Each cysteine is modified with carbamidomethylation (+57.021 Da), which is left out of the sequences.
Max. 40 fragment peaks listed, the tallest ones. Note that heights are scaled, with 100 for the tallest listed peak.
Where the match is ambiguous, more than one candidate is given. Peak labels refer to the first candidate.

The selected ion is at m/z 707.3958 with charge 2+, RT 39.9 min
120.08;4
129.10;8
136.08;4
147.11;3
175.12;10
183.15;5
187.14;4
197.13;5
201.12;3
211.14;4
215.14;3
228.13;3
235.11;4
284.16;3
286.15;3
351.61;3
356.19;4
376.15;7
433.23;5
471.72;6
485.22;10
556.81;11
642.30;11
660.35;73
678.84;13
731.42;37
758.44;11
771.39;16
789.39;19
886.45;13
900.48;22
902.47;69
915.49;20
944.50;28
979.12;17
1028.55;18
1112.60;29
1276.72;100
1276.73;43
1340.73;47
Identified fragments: y(1)-H2O (129.10) | y(1) (147.11) | a(2) (187.14) | b(2)-H2O (197.13) | b(2) (215.14) | b(3)-H2O (284.16) | y(10)^2 (556.81) | y(6) (660.35) | y(7)-H2O (771.39) | y(7) (789.39) | y(8) (902.47) | y(10) (1112.60)
Proposed peptide: ITSPLLEPSSIEK (prob. 99%)
Elemental formula: C63H108N14O22
Calculated monoisotopic mass: 1412.7763 Da
Explained intensity: 35%
Cleavages seen: 6 of 12
Source protein: Proteasome subunit alpha type (CHLRE_17g724350v5, A8J6K9)
Position in protein: 54-66
Protein's organism: Chlamydomonas reinhardtii
Observed mass: 1412.777 Da

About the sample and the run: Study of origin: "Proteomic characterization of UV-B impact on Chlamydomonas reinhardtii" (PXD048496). The sample was obtained from Chlamydomonas reinhardtii. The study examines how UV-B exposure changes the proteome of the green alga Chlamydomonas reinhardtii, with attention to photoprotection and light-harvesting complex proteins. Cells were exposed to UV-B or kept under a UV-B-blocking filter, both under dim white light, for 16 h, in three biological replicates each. Recorded for this sample: material: cells, membrane-enriched pellet; treatment: control (UV-B blocked); time: 16 h; medium: High Salt Medium. The protease here was trypsin. Spectrometer: Q Exactive HF.